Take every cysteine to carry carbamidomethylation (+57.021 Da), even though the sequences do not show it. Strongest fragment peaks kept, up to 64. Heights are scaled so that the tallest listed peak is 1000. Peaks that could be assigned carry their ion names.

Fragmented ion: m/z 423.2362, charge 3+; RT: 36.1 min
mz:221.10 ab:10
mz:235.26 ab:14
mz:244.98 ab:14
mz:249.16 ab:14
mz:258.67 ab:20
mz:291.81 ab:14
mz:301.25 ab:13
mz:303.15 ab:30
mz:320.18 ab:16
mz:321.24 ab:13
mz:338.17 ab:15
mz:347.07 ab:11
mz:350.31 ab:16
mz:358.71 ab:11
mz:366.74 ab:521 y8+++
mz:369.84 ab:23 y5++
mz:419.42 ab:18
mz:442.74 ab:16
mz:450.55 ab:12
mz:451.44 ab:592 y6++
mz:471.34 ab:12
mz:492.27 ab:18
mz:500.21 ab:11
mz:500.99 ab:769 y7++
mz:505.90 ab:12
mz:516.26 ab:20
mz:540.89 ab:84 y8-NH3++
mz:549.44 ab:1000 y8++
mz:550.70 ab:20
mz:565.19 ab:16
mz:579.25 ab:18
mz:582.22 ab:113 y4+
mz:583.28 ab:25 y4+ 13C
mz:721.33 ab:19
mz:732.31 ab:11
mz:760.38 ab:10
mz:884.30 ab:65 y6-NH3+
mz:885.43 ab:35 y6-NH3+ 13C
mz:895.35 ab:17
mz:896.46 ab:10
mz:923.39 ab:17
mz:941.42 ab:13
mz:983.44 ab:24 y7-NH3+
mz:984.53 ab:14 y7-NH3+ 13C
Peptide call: GIPVYRPFYR
Match confidence: firm
Molecular formula: C62H90N16O13
Monoisotopic mass: 1266.6873 Da
Error: -0.4 ppm
Bonds covered: 5 of 9
From protein: Putative teichuronic acid biosynthesis glycosyltransferase TuaC (tuaC, O32272)
Protein positions: 70-79
Organism: Bacillus subtilis

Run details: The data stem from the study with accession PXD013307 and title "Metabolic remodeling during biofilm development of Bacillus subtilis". Species: Bacillus subtilis subsp. subtilis NCIB 3610 = ATCC 6051 = DSM 10. Recorded for this sample: strain: NCIB 3610; material: pellicle biofilm cells; time: 28 h. Digestion of the proteins employed trypsin. Fragmentation = HCD. Fragment masses are of low resolution, good to about 0.5 m/z.